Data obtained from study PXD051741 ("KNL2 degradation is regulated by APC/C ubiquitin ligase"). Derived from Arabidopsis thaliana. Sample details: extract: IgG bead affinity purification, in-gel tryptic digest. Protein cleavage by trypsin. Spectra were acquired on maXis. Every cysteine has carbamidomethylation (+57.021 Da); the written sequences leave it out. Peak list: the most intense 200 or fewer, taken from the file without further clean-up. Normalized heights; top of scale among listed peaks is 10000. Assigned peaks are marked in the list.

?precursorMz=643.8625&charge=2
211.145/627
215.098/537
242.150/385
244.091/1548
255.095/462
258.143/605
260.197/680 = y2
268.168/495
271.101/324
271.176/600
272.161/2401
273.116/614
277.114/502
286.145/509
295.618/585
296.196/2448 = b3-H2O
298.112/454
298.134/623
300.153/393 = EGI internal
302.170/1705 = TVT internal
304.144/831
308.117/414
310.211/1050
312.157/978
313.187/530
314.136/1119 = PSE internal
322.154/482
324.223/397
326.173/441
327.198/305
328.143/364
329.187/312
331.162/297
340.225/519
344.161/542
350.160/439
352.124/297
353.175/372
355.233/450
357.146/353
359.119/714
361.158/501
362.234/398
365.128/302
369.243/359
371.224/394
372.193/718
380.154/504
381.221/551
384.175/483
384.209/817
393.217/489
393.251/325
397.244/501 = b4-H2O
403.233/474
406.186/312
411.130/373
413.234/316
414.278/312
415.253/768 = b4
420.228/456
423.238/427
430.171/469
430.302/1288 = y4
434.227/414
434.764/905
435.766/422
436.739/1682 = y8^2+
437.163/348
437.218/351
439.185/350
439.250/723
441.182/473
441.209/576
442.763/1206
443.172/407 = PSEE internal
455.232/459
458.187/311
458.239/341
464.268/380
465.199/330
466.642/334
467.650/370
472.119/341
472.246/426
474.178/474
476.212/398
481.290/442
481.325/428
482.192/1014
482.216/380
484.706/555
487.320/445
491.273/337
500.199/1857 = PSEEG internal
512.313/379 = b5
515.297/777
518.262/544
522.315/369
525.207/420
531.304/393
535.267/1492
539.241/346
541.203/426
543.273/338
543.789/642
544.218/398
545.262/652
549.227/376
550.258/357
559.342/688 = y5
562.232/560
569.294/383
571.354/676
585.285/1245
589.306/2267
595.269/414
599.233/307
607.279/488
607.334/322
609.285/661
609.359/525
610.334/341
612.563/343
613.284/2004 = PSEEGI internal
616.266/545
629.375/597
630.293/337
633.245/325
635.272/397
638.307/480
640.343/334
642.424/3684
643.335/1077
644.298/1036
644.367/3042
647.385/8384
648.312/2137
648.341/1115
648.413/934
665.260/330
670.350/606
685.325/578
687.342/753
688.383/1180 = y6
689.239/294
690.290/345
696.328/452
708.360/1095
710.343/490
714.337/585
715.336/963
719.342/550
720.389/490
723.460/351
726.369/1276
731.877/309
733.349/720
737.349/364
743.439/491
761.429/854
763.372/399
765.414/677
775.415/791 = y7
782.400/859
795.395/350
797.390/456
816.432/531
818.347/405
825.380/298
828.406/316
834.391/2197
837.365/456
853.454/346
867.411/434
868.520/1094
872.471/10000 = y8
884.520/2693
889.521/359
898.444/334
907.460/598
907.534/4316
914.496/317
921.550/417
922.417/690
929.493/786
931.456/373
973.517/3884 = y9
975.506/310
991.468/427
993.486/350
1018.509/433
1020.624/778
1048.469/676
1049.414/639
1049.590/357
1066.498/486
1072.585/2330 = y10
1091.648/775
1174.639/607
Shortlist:
1. LTVTPSEEGILK (prob. 0.99)
Calculated monoisotopic mass: 1285.7129 Da; Mass error: -1.9 ppm; Matched intensity: 22%; Bonds covered: 8 of 11; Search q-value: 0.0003; Observed mass: 1285.710 Da; Stretches of unproven order: L1-T2, G9-I10, L11-K12